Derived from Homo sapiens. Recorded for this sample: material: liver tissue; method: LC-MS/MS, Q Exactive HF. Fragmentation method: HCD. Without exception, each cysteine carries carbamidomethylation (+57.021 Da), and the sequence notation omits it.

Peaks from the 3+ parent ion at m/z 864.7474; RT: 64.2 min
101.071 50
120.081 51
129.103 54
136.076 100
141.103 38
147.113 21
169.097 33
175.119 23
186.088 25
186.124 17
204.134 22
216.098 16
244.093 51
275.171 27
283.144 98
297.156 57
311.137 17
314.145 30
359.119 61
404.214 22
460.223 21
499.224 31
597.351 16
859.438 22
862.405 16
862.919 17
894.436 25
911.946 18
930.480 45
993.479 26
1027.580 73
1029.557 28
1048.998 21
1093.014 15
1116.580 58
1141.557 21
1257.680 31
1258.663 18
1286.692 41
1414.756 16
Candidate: YFPAQYVDQTDLEKYNNVEAGK (0.90)
Modified residues: none
Chemical formula: C117H170N28O39
Precursor error: +0.9 ppm
Backbone bonds with an ion: 10 of 21
From protein: Hydroxymethylglutaryl-CoA synthase, mitochondrial (HMGCS2, P54868)
Stretches of unproven order: Y1-F2, A4-Q5, D8-K14, Y15-V18
Annotation:
101.071 50 immonium Q
120.081 51 immonium F
129.103 54 y1-H2O+
136.076 100 immonium Y
141.103 38 none
147.113 21 y1+
169.097 33 none
175.119 23 none
186.088 25 none
186.124 17 y2-H2O+
204.134 22 y2+
216.098 16 none
244.093 51 none
275.171 27 y3+
283.144 98 a2+
297.156 57 int. PAQ
311.137 17 b2+
314.145 30 none
359.119 61 none
404.214 22 y4+
460.223 21 none
499.224 31 none
597.351 16 none
859.438 22 none
862.405 16 y15++
862.919 17 none
894.436 25 y8+
911.946 18 y16++
930.480 45 none
993.479 26 y17++
1027.580 73 none
1029.557 28 none
1048.998 21 y18-NH3++
1093.014 15 y19++
1116.580 58 none
1141.557 21 y20++
1257.680 31 none
1258.663 18 none
1286.692 41 none
1414.756 16 none